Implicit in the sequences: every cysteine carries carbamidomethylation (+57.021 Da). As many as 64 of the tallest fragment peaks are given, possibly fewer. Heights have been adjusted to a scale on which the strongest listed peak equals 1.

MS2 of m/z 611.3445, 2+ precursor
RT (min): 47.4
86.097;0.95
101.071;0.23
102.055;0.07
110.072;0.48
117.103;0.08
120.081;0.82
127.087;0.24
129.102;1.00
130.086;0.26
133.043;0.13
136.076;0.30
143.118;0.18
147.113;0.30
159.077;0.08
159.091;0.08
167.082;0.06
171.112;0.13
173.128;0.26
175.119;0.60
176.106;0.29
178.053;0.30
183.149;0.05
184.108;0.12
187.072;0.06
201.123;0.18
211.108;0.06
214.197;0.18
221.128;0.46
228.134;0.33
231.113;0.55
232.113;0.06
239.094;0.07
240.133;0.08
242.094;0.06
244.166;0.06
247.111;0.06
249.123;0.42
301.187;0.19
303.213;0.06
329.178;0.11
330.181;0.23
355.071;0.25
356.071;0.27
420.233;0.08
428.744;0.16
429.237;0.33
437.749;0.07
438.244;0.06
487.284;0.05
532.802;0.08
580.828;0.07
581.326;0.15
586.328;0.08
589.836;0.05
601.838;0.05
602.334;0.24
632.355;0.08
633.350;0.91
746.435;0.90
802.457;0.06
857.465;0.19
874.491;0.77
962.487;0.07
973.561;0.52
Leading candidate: FTVQLGCIKR
Confidence: very strong
Could also be: nothing close
Mods: only the fixed ones
Chemical formula: C54H92N16O14S
Calculated mass: 1220.6700 Da
Cleavages seen: 6 of 9
From protein: Uncharacterized protein (DPMN_138111, A0A9D4JGZ5)
Taxon: Dreissena polymorpha
Order not shown by the fragments: F1-T2, G6-I8
Matched peaks:
- y_1, 175.119
- y_2, 303.213
- y_5, 633.350
- y_6, 746.435
- y_7, 874.491
- y_7 2+, 437.749
- y_8, 973.561
- y_8 2+, 487.284
- b_2, 249.123
- y_7-NH3, 857.465
- y_7-NH3 2+, 429.237
- b_2-H2O, 231.113
- b_3-H2O, 330.181
- a_2, 221.128
- precursor-H2O 2+, 602.334
- int. LG-CO, 143.118
- int. LG, 171.112
- int. TV-CO, 173.128
- int. TV, 201.123
- int. VQ, 228.134
- immonium L/I, 86.097
- immonium Q, 101.071
- immonium F, 120.081
- immonium C(cam), 133.043

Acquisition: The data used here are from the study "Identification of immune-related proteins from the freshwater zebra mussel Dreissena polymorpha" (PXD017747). The sample comes from Dreissena polymorpha. The enzyme used for digestion was trypsin. The experiment used Q Exactive HF as its mass spectrometer.